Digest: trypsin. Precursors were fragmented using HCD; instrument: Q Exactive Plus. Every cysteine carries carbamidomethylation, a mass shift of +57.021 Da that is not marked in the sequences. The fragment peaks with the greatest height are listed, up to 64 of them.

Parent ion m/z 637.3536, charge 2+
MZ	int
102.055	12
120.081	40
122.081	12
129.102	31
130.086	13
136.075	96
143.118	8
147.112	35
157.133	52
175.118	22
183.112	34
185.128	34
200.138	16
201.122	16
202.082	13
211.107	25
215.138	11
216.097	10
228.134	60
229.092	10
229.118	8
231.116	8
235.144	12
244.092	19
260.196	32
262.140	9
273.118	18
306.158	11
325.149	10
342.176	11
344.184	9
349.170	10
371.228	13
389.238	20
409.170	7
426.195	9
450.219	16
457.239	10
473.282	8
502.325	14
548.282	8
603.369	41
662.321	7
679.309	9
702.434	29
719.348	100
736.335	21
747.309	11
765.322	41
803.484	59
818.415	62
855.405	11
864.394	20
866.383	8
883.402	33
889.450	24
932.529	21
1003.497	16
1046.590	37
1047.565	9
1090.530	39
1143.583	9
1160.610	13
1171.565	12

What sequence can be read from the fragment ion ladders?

For the precursor at m/z 637.3536 in charge state 2+, the neutral mass is 1272.693 Da.

Start at 19.018 (water plus a proton) and follow the y series from the C-terminus:
y1 147.112: +128.094 = K
y2 260.196: +113.084 = L/I
y3 389.238: +129.042 = E
y4 502.325: +113.087 = L/I
y5 603.369: +101.044 = T
y6 702.434: +99.065 = V
y7 803.484: +101.050 = T
y8 932.529: +129.045 = E
y10 1160.610: +228.081 = a gap that fits M + P, or N + N (order open)
The last y ion falls 113.09 short of MH+, which corresponds to L/I

b fragments, read from the N-terminus, starting with one proton (1.007):
b2 228.134: +227.127 = a gap that fits A + R, or L/I + N, or Q + V (order open)
b3 342.176: +114.042 = N

From b 228.134, y 1160.610 and the neutral mass: 114.04 = N

Assigned peptide LNNETVTIELK, theoretical mass 1272.693 Da. The steps do not tell L from I, so the letters chosen there are not shown by the ladders.

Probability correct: 99%
Ions assigned:
m/z 147.112: y1
m/z 260.196: y2
m/z 389.238: y3
m/z 502.325: y4
m/z 603.369: y5
m/z 702.434: y6
m/z 803.484: y7
m/z 932.529: y8
m/z 1160.610: y10
m/z 228.134: b2
m/z 342.176: b3
m/z 129.102: y1-H2O
m/z 130.086: y1-NH3
m/z 371.228: y3-H2O
m/z 1143.583: y10-NH3
m/z 211.107: b2-NH3
m/z 325.149: b3-NH3
m/z 200.138: a2
m/z 102.055: immonium E
Further peaks fit a co-eluting peptide: ALSNAVGNLEMR (2+), giving y1 175.118, b2 185.128, y2 306.158, b5 457.239, y4 548.282, y6 719.348, y7 818.415, y8 889.450, y9 1003.497, y10 1090.530